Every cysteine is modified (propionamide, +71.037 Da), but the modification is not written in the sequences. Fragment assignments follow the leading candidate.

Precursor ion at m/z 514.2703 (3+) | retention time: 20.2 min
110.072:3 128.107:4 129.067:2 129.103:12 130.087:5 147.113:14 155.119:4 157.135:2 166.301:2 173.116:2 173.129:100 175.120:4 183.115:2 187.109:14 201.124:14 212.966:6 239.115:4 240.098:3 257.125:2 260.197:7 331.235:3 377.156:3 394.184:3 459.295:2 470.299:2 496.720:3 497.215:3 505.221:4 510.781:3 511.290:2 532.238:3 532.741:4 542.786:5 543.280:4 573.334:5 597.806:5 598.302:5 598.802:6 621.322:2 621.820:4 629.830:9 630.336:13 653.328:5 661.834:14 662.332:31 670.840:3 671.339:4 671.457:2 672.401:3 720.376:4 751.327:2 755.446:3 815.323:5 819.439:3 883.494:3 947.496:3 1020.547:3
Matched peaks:
147.113 → y1
260.197 → y2
331.235 → y3
459.295 → y4
573.334 → y5
672.401 → y6
819.439 → y7
947.496 → y8
542.786 → y9^2
670.840 → y11^2
720.376 → y12^2
201.124 → b2
129.103 → y1-H2O
130.087 → y1-NH3
755.446 → y7-CH4SO
510.781 → y9-CH4SO^2
598.302 → y10-NH3^2
662.332 → y11-NH3^2
183.115 → b2-H2O
173.129 → a2
257.125 → QQ internal
394.184 → QQH internal
110.072 → immonium H
598.802 → y10-NH3^2 isotope
671.339 → y11^2 isotope
Top hit: TVQQHQM(+15.99)VNQALK - almost certain
Formula: C64H109N21O21S | Intensity explained: 64% | Backbone bonds with an ion: 11 of 12 | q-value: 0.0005 | Measured neutral mass: 1539.789 Da | Order not shown by the fragments: none

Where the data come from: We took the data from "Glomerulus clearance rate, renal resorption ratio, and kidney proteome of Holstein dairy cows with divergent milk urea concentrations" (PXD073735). The sample under study is from Bos taurus. Recorded for this sample: strain: German Holstein; material: kidney cortex and medulla; medium: total mixed ration, 15% crude protein. The proteins were cleaved with trypsin. The spectra were recorded on Q Exactive HF.